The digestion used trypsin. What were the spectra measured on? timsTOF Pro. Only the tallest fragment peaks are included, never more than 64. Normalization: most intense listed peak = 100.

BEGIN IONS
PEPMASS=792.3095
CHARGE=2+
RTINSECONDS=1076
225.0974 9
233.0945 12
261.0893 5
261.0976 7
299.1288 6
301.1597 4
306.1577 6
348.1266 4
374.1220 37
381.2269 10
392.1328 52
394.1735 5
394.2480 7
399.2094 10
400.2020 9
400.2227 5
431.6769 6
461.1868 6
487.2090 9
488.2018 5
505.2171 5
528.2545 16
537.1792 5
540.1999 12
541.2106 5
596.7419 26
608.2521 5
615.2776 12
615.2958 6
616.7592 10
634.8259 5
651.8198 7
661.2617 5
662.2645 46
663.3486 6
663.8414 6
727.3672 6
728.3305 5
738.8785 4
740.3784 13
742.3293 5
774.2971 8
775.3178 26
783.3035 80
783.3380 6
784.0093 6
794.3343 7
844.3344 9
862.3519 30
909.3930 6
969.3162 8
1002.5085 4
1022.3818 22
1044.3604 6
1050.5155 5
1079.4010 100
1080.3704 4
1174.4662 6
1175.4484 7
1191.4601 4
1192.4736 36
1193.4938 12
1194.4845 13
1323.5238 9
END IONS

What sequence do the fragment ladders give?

Precursor at m/z 792.3095 and 2+, hence neutral mass 1582.604 Da.

y series (read from the C-terminus; start 19.018, water plus a proton):
y(n) 399.2094: +380.1916 = an unassigned stretch
y(n) 528.2545: +129.0451 = E
y(n) 615.2776: +87.0231 = S
y(n) 775.3178: +160.0402 = C(+57.02)
y(n) 862.3519: +87.0341 = S
y(n) 1022.3818: +160.0299 = C(+57.02)
y(n) 1079.4010: +57.0192 = G
y(n) 1192.4736: +113.0726 = L/I
y(n) 1323.5238: +131.0502 = M
From the final y ion to the whole peptide (MH+): 260.09 = a mass that would fit E + M

In the b series, reading runs from the N-terminus and begins at a proton (1.007):
b2 261.0893: +260.0820 = a mass that would fit E + M
b3 392.1328: +131.0435 = M
b4 505.2171: +113.0843 = L/I
b(n) 969.3162: +464.0991 = an unassigned stretch

These singly charged ions give only part of the sequence: (260.0820 Da)MLGC[+57.0215]SC[+57.0215]SE(380.1916 Da). Read L as L or I.

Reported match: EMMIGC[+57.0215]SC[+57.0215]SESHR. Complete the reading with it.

- EM: calculated 260.083, observed 260.0820
- SHR: calculated 380.192, observed 380.1916
Calculated mass 1582.600 Da; observed 1582.604 Da.

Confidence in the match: 99%
Interpreted peaks: 1079.40 y9, 783.30 parent-H2O++, 392.13 b3, 662.26 y11++, 374.12 b3-H2O, 1192.47 y10, 862.35 y7, 775.32 y6, 596.74 y10++, 1022.38 y8, 528.25 y4, 615.28 y5, 233.09 a2, 540.20 y9++, 399.21 y3, 1323.52 y11, 844.33 y7-H2O, 225.10 internal SH, 487.21 b4-H2O, 969.32 b8, 1175.45 y10-NH3, 431.68 y7++, 1174.47 y10-H2O, 261.09 b2, 505.22 b4